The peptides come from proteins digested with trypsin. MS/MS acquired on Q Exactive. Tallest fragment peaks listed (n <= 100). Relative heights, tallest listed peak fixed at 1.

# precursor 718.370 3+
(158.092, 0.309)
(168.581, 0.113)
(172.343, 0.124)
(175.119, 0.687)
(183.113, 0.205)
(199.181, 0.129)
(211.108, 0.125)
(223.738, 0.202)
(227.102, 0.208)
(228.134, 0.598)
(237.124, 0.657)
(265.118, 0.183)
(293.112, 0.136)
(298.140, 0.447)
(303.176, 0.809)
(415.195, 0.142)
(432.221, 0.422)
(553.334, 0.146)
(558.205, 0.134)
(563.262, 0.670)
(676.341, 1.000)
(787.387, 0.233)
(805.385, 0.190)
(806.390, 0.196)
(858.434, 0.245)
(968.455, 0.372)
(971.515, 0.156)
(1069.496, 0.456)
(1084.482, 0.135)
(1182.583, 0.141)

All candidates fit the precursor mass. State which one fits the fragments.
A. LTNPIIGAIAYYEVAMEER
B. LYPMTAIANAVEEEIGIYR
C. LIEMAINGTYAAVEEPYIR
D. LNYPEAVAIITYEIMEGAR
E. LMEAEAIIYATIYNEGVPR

D, i.e. LNYPEAVAIITYEIMEGAR.

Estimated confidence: almost certain, 99%
Peak assignments:
676.341: y6
303.176: y3
175.119: y1
563.262: y5
237.124: int(TY-28)
228.134: b2
1069.496: y9
298.140: int(PEA)
432.221: y4
968.455: y8
158.092: y1-17
858.434: b8
787.387: b7
227.102: int(PE)
806.390: y7 13C
805.385: y7
265.118: int(TY)
971.515: b9
415.195: y4-17
1182.583: y10
293.112: int(YE)
211.108: b2-17